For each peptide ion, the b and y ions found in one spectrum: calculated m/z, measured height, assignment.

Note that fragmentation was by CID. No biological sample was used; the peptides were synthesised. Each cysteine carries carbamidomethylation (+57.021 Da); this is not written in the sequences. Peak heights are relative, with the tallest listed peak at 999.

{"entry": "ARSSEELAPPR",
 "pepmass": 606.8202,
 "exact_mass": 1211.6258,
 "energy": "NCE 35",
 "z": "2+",
 "mz_values": [175.1190, 228.1455, 266.1297, 272.1717, 315.1775, 341.6978, 369.2245, 387.1931, 402.2096, 406.2191, 422.7116, 440.2616, 449.7351, 471.2380, 493.2511, 519.7643, 531.2521, 553.3456, 571.3016, 660.2947, 682.3882, 773.3788, 811.4308, 844.4159, 898.4629, 941.4687, 985.4949, 1038.5215],
 "intensity_values": [34, 86, 17, 69, 52, 34, 465, 52, 52, 34, 34, 207, 17, 34, 69, 69, 327, 689, 276, 413, 431, 224, 103, 999, 172, 52, 482, 103],
 "assignment": ["y1", "b2", "b5^2+", "y2", "b3", "y6^2+", "y3", "b7^2+", "b4", "y7^2+", "b8^2+", "y4", "y8^2+", "b9^2+", "y9^2+", "b10^2+", "b5", "y5", "y10^2+", "b6", "y6", "b7", "y7", "b8", "y8", "b9", "y9", "b10"]}

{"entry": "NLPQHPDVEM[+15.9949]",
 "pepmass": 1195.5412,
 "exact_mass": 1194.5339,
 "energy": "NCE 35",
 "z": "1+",
 "mz_values": [590.3045, 606.2440, 687.3573, 743.3029, 802.3842, 901.4526, 968.4142, 1030.4952, 1081.4983],
 "intensity_values": [350, 320, 20, 170, 100, 290, 999, 460, 90],
 "assignment": ["b5", "y5", "b6", "y6", "b7", "b8", "y8", "b9", "y9"]}

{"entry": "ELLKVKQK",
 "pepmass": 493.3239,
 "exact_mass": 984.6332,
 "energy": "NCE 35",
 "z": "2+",
 "mz_values": [243.1339, 275.1714, 356.2180, 372.2605, 403.2664, 420.2711, 428.8026, 484.3130, 502.3347, 583.3813, 630.4297, 711.4763, 743.5138, 839.5349],
 "intensity_values": [30, 10, 10, 30, 30, 30, 50, 999, 40, 20, 40, 10, 40, 30],
 "assignment": ["b2", "y2", "b3", "y6^2+", "y3", "b7^2+", "y7^2+", "b4", "y4", "b5", "y5", "b6", "y6", "b7"]}

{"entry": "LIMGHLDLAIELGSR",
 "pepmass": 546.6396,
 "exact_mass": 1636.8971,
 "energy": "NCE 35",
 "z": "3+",
 "mz_values": [175.1190, 216.6319, 227.1754, 262.1510, 281.1532, 319.1725, 337.6952, 358.2159, 373.2138, 415.2374, 429.7558, 432.2565, 447.2493, 482.7679, 487.2693, 539.3099, 561.2991, 603.8312, 640.8515, 660.3732, 674.3832, 688.8840, 706.3718, 732.4000, 745.4203, 762.9138, 780.4073, 858.5043, 893.4913, 964.5284, 1077.6125, 1206.6552],
 "intensity_values": [30, 10, 70, 40, 20, 400, 110, 10, 20, 20, 20, 240, 40, 140, 20, 90, 310, 579, 40, 559, 110, 140, 999, 40, 30, 529, 30, 30, 70, 190, 40, 60],
 "assignment": ["y1", "y4^2+", "b2", "y2", "y5^2+", "y3", "y6^2+", "b3", "y7^2+", "b4", "y8^2+", "y4", "b8^2+", "b9^2+", "y9^2+", "b10^2+", "y5", "b11^2+", "y12^2+", "b12^2+", "y6", "b13^2+", "y13^2+", "b14^2+", "y7", "y14^2+", "b7", "y8", "b8", "b9", "b10", "b11"]}

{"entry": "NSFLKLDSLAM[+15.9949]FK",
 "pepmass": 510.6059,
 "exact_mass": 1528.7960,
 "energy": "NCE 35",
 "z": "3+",
 "mz_values": [202.0822, 256.6305, 294.1812, 313.1725, 349.1506, 356.6885, 409.7240, 414.2020, 441.2166, 453.2400, 462.2347, 470.7440, 512.2537, 534.7916, 545.3006, 590.3297, 591.3336, 618.8183, 625.3378, 664.8678, 692.3525, 703.4138, 708.3838, 712.3698, 818.4407, 827.3968, 905.4727],
 "intensity_values": [100, 20, 40, 40, 80, 30, 30, 20, 40, 30, 60, 30, 50, 70, 10, 10, 380, 20, 40, 999, 10, 10, 130, 60, 10, 10, 20],
 "assignment": ["b2", "y4^2+", "y2", "y5^2+", "b3", "y6^2+", "b7^2+", "y7^2+", "y3", "b8^2+", "b4", "y8^2+", "y4", "y9^2+", "b10^2+", "b5", "y10^2+", "b11^2+", "y5", "y11^2+", "b12^2+", "b6", "y12^2+", "y6", "b7", "y7", "b8"]}

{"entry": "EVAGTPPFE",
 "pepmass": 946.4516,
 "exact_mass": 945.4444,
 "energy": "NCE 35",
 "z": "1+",
 "mz_values": [295.1288, 392.1816, 489.2344, 590.2820, 647.3035, 718.3406, 799.3985],
 "intensity_values": [10, 50, 999, 30, 30, 50, 40],
 "assignment": ["y2", "y3", "y4", "y5", "y6", "y7", "b8"]}

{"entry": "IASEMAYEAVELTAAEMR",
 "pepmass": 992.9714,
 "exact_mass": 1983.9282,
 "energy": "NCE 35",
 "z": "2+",
 "mz_values": [306.1594, 401.2031, 435.2020, 506.2391, 510.2632, 532.2435, 545.7817, 577.2762, 603.2807, 610.3030, 678.3239, 691.8347, 727.3532, 766.3440, 791.4080, 792.8735, 857.3948, 895.3866, 900.9108, 920.4506, 936.4293, 966.4237, 1019.5190, 1065.4921, 1090.5562, 1194.5347, 1219.5988, 1307.6188, 1382.6620, 1408.6665, 1453.6991, 1479.7036, 1550.7407, 1584.7396, 1679.7833, 1800.8142, 1810.8237],
 "intensity_values": [140, 40, 300, 420, 60, 100, 40, 579, 80, 60, 859, 60, 20, 220, 500, 20, 300, 220, 160, 999, 120, 320, 659, 400, 719, 500, 639, 460, 280, 280, 220, 500, 200, 120, 180, 20, 80],
 "assignment": ["y2", "b4", "y3", "y4", "y9^2+", "b5", "y10^2+", "y5", "b6", "y11^2+", "y6", "y12^2+", "y13^2+", "b7", "y7", "y14^2+", "y15^2+", "b8", "y16^2+", "y8", "y17^2+", "b9", "y9", "b10", "y10", "b11", "y11", "b12", "y12", "b13", "y13", "b14", "b15", "y14", "b16", "y16", "b17"]}

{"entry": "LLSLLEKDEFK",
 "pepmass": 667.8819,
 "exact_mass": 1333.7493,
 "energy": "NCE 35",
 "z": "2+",
 "mz_values": [227.1754, 294.1812, 314.2074, 398.1978, 399.2602, 423.2238, 427.2915, 454.7398, 511.2819, 521.2950, 538.2507, 540.3755, 554.7979, 611.3399, 795.3883, 797.5131, 908.4724, 912.5400, 1021.5565, 1041.5826, 1108.5885, 1188.6511],
 "intensity_values": [255, 215, 78, 137, 59, 98, 59, 39, 59, 39, 196, 39, 999, 294, 313, 39, 372, 196, 98, 450, 705, 137],
 "assignment": ["b2", "y2", "b3", "y6^2+", "b7^2+", "y3", "b4", "y7^2+", "y8^2+", "b9^2+", "y4", "b5", "y9^2+", "y10^2+", "y6", "b7", "y7", "b8", "y8", "b9", "y9", "b10"]}

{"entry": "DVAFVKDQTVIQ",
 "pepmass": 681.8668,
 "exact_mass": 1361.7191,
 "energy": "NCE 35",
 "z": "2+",
 "mz_values": [215.1026, 260.1605, 286.1397, 359.2289, 388.2029, 433.2082, 460.2766, 502.7560, 532.2766, 539.3006, 552.2902, 574.8192, 588.3351, 608.8323, 660.3715, 703.3621, 775.3985, 831.4570, 903.4570, 930.5255, 1004.5048, 1077.5939, 1103.5731, 1148.6310, 1216.6572],
 "intensity_values": [30, 509, 80, 20, 20, 120, 40, 30, 190, 40, 200, 100, 20, 210, 50, 20, 20, 230, 100, 180, 80, 50, 999, 20, 470],
 "assignment": ["b2", "y2", "b3", "y3", "b7^2+", "b4", "y4", "b9^2+", "b5", "y9^2+", "b10^2+", "y10^2+", "y5", "b11^2+", "b6", "y6", "b7", "y7", "b8", "y8", "b9", "y9", "b10", "y10", "b11"]}

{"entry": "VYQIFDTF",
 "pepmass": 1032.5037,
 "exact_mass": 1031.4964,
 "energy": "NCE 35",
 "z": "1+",
 "mz_values": [391.1976, 504.2816, 529.2293, 642.3134, 651.3501, 766.3770, 770.3719, 867.4247],
 "intensity_values": [160, 240, 20, 90, 250, 280, 100, 999],
 "assignment": ["b3", "b4", "y4", "y5", "b5", "b6", "y6", "b7"]}

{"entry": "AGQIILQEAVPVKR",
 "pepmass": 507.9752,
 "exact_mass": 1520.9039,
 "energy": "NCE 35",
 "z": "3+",
 "mz_values": [250.1712, 257.1244, 299.7054, 335.2239, 370.2085, 399.7452, 402.2823, 463.7745, 483.2926, 499.3351, 520.3166, 576.8586, 596.3766, 598.4035, 633.4006, 669.4406, 697.4299, 725.9407, 798.4832, 924.5149],
 "intensity_values": [60, 180, 100, 30, 150, 50, 10, 250, 140, 80, 619, 989, 50, 10, 999, 20, 170, 190, 20, 40],
 "assignment": ["y4^2+", "b3", "y5^2+", "y6^2+", "b4", "y7^2+", "y3", "y8^2+", "b5", "y4", "y9^2+", "y10^2+", "b6", "y5", "y11^2+", "y6", "y12^2+", "y13^2+", "y7", "b9"]}